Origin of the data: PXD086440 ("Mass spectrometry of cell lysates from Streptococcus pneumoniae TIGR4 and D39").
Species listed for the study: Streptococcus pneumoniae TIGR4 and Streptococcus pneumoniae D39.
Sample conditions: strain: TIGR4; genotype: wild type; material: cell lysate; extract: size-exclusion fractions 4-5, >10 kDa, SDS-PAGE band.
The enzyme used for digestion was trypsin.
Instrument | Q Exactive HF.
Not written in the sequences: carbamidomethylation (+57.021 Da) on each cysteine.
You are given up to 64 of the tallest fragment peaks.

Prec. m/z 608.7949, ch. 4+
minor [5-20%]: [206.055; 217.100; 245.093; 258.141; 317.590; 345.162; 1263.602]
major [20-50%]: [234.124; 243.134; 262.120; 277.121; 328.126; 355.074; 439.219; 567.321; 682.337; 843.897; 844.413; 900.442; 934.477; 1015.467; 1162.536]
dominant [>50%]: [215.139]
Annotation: y3 +YEK at 439.219; y5 +DK at 682.337; y9 at 1263.602; y13²⁺ at 843.897; y14²⁺ +L at 900.442; b2 +LE at 243.134; y2-H2O at 258.141; b9-NH3 at 1015.467; a2 at 215.139; internal NF-CO at 234.124; internal NF at 262.120
Best hit: LENFELSQAHTFFWDKYEK, very likely, 90%
Monoisotopic mass: 2431.1485 Da
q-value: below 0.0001
Precursor neutral mass: 2431.150 Da